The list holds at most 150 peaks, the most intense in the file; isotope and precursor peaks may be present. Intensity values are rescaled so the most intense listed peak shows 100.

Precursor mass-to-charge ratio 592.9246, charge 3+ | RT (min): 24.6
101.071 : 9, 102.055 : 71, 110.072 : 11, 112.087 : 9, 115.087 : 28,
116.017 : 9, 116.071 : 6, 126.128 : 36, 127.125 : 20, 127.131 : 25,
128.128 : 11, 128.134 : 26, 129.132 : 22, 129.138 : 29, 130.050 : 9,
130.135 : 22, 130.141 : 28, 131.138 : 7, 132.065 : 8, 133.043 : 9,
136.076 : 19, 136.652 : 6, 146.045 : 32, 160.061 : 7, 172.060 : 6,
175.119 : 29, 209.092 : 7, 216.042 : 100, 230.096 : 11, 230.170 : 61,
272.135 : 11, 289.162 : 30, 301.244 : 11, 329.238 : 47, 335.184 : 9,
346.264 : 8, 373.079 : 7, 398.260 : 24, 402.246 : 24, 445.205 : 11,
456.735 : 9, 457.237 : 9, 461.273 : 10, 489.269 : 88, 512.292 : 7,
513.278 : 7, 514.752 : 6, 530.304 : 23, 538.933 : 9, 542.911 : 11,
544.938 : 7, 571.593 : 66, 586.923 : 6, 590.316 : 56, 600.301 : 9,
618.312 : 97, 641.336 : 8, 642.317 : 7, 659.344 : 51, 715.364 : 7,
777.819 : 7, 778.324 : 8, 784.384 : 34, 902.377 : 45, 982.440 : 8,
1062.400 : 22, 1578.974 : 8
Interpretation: (tmt)-VC(cam)EPC(cam)Y(ph)EQLNR
Confidence: firm, 99%
Chemical formula: C68[13C]4H115N19[15N]O26PS2
Calculated monoisotopic mass: 1775.7575 Da
Cleavages seen: 10 of 10
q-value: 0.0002
From protein: Hepatocyte growth factor-regulated tyrosine kinase substrate (HGS, O14964)
Location: 211-221
Neutral mass: 1775.752 Da
Peaks accounted for: imm(Q) 101.071, imm(E) 102.055, imm(R-NH3) 112.087, reporter ion 126.128, reporter ion 127.125, reporter ion 127.131, reporter ion 128.128, reporter ion 128.134, reporter ion 129.132, reporter ion 129.138, reporter ion 130.135, reporter ion 130.141, reporter ion 131.138, imm(C(cam)) 133.043, imm(Y) 136.076, y1 175.119, imm(Y(ph)) 216.042, whole tag 230.170, y2-NH3 272.135, y2 289.162, a1 301.244, b1 329.238, int Y(ph)E 373.079, y3 402.246, a2 461.273, b2 489.269, y4-H2O 512.292, y4-NH3 513.278, y4 530.304, precursor-H2O+++ 586.923, a3 590.316, b3-H2O 600.301, b3 618.312, y5-H2O 641.336, y5-NH3 642.317, y5 659.344, b4 715.364, y6 902.377, y7 1062.400

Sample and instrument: This one is from Homo sapiens. The study examines tyrosine kinase signaling networks downstream of HER2 inhibition in HER2-positive breast cancer cells, using a HER2-targeting DARPin, to look for a common adaptive response program. Phosphotyrosine peptides were enriched and quantified label-free by LC-MS. Experimental condition: material: epithelial cells; health: HER2-positive breast cancer; extract: phosphotyrosine immunoprecipitation and IMAC phosphopeptide enrichment. Protease used: trypsin. MS instrument: Q Exactive | fragmentation: HCD.